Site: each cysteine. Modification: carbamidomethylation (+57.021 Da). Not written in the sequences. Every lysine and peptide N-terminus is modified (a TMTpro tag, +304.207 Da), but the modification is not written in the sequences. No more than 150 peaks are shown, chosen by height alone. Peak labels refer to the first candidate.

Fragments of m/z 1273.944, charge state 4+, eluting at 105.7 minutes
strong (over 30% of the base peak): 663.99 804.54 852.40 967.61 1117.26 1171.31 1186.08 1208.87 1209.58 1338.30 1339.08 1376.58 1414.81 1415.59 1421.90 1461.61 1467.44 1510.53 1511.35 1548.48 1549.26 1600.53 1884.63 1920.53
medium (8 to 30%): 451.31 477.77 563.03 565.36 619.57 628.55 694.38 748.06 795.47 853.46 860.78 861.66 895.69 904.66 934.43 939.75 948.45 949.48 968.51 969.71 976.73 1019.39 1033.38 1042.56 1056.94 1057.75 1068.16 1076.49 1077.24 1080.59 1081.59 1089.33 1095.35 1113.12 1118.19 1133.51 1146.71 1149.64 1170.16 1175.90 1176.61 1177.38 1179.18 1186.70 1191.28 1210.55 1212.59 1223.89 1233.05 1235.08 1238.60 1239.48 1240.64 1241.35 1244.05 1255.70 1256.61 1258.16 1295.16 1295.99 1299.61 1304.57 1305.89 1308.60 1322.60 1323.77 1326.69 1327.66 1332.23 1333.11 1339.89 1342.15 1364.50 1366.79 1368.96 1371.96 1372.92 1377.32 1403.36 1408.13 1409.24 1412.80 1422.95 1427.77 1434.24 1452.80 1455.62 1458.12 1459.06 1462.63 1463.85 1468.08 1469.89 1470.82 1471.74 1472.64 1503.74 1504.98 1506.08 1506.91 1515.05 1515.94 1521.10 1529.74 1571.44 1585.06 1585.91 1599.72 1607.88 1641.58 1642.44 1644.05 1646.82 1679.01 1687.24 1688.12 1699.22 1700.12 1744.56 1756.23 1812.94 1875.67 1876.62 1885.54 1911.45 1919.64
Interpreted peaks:
m/z 1414.81: b34+++
m/z 1510.53: b37+++
m/z 852.40: y5
m/z 1209.58: y8
m/z 1208.87: b29+++
m/z 663.99: b10++
m/z 1117.26: b20-H2O++
m/z 967.61: y6
m/z 1421.90: y19++
m/z 1548.48: b38+++
m/z 1171.31: b28+++
m/z 1467.44: b36+++
m/z 804.54: b13++
m/z 1175.90: b21++
m/z 1326.69: b10
m/z 1699.22: b27++
m/z 1080.59: y7
m/z 1919.64: y30++
m/z 1368.96: b24++
m/z 1515.05: y21++
m/z 1327.66: b10 iso1
m/z 1304.57: b23++ or y9-H2O
m/z 1641.58: b26++
m/z 1210.55: y8 iso1
m/z 853.46: y5 iso1
m/z 1756.23: b28++
m/z 565.36: y2
m/z 968.51: y6 iso1
m/z 1599.72: y23++
m/z 694.38: y3
m/z 748.06: b12++
m/z 904.66: b15++
m/z 1322.60: y9
m/z 1585.06: b25++
m/z 795.47: y4
m/z 1470.82: y10 iso1
m/z 1255.70: b9
m/z 1469.89: y10
m/z 976.73: b17++
m/z 451.31: y1
m/z 1571.44: y22++
m/z 1607.88: b13
m/z 1081.59: y7 iso1
m/z 477.77: b6++
m/z 628.55: b9++
m/z 1076.49: b19++
Potential peptides:
* AVDHINSTIAPALISSGLSVVEQEKLDNLM[Oxidation]LELDGTENK (very strong, 99%)
Molecular formula: C203[13C]21H374N50[15N]6O74S; Calculated monoisotopic mass: 5091.7471 Da; Matched intensity: 40%; Species: Homo sapiens; Precursor neutral mass: 5091.747 Da

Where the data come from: The sample originates from Homo sapiens. Protease for the digest: trypsin. Fragmentation: CID; instrument: Orbitrap Eclipse. Fragment m/z values are accurate only to about 0.5.